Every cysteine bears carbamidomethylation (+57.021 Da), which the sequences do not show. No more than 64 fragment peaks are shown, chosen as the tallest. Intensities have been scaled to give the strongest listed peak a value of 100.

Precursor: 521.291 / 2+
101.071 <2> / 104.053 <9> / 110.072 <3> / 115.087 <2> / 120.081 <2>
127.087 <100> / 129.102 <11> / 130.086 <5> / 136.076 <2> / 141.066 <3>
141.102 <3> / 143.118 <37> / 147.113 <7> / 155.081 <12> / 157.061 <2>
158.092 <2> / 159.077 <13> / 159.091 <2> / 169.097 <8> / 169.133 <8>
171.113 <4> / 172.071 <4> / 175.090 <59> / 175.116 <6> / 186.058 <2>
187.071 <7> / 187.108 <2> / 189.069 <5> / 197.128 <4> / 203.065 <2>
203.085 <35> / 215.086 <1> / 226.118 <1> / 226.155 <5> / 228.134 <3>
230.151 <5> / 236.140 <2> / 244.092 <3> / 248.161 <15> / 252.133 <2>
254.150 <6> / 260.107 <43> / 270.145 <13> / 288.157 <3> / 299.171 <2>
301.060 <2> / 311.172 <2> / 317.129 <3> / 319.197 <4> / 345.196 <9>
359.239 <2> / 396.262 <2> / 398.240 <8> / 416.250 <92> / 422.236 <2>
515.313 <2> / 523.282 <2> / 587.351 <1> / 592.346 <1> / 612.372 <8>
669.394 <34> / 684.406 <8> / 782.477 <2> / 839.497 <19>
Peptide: AMGIGPVPATK - 99%
Theoretical neutral mass: 1040.5689 Da
Backbone bonds with an ion: 8 of 10
Residues the ladder does not order: A1-M2, P6-V7
Marked peaks:
127.09: internal GP-CO
416.25: y(4)
175.09: a(2)
260.11: b(3)
143.12: internal GI-CO
203.09: b(2)
669.39: y(7)
839.50: y(9)
248.16: y(2)
270.15: internal PAT
155.08: internal GP
129.10: y(1)-H2O
104.05: immonium M
398.24: y(4)-H2O
169.10: internal PA
612.37: y(6)
169.13: internal PV-CO
147.11: y(1)
254.15: internal GPV
130.09: y(1)-NH3
230.15: y(2)-H2O
189.07: internal MG
197.13: internal PV
171.11: internal GI
319.20: y(3)
228.13: internal GIG
141.10: internal PA-CO
252.13: internal PAT-H2O
782.48: y(8)

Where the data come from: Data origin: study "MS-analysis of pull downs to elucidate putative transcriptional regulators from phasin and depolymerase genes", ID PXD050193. Species sampled: Cupriavidus necator H16. Sample details: strain: Re2058/pCB113 (derived from H16); material: promoter pull-down eluate from crude protein extract; medium: mineral salts medium with canola oil and urea; treatment: promoter DNA pull-down. The digestion used trypsin. Instrument of acquisition: Q Exactive HF. Fragment peaks have been charge-reduced to 1+ wherever their charge could be determined.